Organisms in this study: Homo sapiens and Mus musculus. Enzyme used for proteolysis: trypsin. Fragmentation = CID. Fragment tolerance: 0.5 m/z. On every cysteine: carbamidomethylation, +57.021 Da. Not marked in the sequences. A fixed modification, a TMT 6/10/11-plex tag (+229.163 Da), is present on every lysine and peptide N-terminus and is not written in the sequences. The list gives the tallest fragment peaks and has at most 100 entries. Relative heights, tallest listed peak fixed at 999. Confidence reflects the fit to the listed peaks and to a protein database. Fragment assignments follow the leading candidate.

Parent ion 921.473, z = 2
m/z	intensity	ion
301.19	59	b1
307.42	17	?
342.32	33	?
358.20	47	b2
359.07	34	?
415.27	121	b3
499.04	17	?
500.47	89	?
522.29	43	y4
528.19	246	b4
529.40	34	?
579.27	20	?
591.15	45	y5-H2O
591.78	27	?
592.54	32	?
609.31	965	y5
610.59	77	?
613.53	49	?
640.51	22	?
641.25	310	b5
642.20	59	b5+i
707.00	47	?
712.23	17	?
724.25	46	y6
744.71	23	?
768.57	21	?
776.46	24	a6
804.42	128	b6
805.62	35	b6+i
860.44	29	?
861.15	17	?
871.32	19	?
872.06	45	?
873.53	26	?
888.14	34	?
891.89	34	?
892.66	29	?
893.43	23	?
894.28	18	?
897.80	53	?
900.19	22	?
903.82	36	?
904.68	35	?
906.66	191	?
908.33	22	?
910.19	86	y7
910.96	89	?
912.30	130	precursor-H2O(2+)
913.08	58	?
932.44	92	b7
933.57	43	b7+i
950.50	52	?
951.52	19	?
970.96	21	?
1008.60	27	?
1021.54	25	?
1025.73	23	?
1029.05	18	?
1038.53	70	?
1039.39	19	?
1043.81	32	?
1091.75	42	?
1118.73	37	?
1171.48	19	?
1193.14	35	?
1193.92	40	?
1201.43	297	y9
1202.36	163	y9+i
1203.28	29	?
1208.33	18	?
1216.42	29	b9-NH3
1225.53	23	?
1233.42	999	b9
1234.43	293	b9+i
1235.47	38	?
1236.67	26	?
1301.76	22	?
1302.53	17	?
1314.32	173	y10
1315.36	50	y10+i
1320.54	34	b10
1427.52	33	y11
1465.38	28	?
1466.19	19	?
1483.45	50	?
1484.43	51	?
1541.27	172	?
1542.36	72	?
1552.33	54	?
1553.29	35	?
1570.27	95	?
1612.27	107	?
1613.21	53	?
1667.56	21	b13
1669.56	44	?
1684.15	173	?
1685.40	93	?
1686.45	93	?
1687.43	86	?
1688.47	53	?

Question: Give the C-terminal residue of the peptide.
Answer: Arginine, i.e. R.

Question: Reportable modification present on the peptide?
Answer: No modifications to list.

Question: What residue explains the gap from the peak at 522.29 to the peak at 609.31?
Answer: A residue mass of 87.03, that of serine (S), matches the observed gap of 87.02.

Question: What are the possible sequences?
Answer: AGGLIYQWDSYSPR 99%

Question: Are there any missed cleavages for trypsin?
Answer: The peptide contains none.

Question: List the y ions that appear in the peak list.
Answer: y4, y5, y6, y7, y9, y10 and y11.

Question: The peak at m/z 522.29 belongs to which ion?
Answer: At m/z 522.29 the ion is y4, which denotes the last 4 residues (YSPR), charge 1+.